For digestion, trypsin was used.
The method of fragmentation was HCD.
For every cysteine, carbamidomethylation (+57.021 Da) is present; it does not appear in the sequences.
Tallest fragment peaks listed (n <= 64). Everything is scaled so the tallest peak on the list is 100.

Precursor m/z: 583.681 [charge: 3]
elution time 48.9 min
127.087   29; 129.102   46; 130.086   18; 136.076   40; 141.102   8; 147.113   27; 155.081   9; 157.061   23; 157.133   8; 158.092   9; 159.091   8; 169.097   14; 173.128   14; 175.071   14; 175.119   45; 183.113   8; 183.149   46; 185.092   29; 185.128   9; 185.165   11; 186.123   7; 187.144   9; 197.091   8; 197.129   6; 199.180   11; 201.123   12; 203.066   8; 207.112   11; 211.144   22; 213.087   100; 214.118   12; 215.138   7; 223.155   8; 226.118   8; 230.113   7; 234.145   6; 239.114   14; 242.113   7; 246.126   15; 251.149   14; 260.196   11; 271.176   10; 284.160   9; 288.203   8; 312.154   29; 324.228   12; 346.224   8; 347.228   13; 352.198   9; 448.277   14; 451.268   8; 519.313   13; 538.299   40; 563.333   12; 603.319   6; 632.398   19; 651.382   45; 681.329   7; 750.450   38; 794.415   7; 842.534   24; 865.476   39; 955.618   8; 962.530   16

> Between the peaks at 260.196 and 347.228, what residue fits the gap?
The interval measures 87.032 and matches serine (S), residue mass 87.032.

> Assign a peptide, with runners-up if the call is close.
{"VNTQTHLLPILATSLK": "99%"}

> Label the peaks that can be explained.
147.113,y1
260.196,y2
347.228,y3
448.277,y4
519.313,y5
632.398,y6
842.534,y8
955.618,y9
214.118,b2
681.329,b6
794.415,b7
651.382,b12++
129.102,y1-H2O
130.086,y1-NH3
197.091,b2-NH3
186.123,a2
324.228,int(LLP)
352.198,int(THL)